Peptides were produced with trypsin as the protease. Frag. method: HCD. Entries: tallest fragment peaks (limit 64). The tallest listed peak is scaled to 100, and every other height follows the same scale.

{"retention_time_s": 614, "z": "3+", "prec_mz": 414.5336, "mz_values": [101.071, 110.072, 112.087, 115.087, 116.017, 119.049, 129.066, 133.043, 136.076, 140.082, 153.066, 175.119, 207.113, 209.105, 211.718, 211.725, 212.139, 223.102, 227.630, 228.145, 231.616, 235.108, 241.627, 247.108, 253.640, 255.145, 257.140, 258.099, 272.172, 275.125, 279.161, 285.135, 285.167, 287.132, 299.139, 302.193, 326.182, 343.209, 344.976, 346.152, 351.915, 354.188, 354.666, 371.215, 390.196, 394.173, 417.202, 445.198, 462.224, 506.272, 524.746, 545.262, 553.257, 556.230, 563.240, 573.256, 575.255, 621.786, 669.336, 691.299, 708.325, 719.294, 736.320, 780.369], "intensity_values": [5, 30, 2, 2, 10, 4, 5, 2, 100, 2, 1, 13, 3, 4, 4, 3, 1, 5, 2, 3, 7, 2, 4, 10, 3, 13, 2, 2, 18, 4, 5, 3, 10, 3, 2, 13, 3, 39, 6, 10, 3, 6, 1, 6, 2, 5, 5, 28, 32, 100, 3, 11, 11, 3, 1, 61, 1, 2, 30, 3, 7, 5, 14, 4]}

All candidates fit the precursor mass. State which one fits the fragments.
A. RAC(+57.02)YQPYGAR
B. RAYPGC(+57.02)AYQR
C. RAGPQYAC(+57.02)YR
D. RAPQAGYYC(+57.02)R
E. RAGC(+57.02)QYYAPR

Select E (RAGC(+57.02)QYYAPR).

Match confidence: 0.99
Matched peaks:
m/z 175.119: y1
m/z 272.172: y2
m/z 343.209: y3
m/z 506.272: y4
m/z 253.640: y4 2+
m/z 669.336: y5
m/z 228.145: b2
m/z 285.167: b3
m/z 445.198: b4
m/z 223.102: b4 2+
m/z 573.256: b5
m/z 287.132: b5 2+
m/z 736.320: b6
m/z 255.145: y2-NH3
m/z 326.182: y3-NH3
m/z 780.369: y6-NH3
m/z 556.230: b5-NH3
m/z 719.294: b6-NH3
m/z 417.202: a4
m/z 545.262: a5
m/z 708.325: a6
m/z 129.066: int AG
m/z 207.113: int YA-CO
m/z 235.108: int YA
m/z 101.071: Q immonium
m/z 112.087: R-NH3 immonium
m/z 133.043: C(cam) immonium
m/z 136.076: Y immonium